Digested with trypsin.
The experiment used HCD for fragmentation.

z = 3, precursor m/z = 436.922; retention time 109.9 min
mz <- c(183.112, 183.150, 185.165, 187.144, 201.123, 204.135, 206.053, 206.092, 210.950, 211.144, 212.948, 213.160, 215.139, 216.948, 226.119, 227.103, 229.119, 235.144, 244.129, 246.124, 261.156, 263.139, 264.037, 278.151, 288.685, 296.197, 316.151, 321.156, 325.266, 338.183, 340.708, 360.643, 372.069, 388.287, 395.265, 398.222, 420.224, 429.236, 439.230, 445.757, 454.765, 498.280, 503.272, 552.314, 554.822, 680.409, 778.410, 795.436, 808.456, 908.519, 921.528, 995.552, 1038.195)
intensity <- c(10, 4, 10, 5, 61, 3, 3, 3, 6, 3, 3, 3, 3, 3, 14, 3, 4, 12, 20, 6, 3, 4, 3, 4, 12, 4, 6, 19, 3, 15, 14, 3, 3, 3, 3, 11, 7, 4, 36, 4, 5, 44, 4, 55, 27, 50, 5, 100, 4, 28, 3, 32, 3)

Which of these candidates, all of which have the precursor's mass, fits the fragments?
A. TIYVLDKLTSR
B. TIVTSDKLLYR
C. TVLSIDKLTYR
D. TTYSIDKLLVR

Answer: C

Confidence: high
Peaks accounted for: 183.112 is b2-H2O, 185.165 is int VL-CO, 187.144 is int LT-CO, 201.123 is b2, 213.160 is int VL, 215.139 is int LT, 229.119 is int ID, 244.129 is int DK, 296.197 is b3-H2O, 316.151 is int SID, 321.156 is y2-NH3, 338.183 is y2, 340.708 is y5 2+, 398.222 is y6 2+, 429.236 is int LSID, 439.230 is y3, 445.757 is y7-H2O 2+, 454.765 is y7 2+, 498.280 is y8 2+, 552.314 is y4, 554.822 is y9 2+, 680.409 is y5, 778.410 is y6-NH3, 795.436 is y6, 908.519 is y7, 995.552 is y8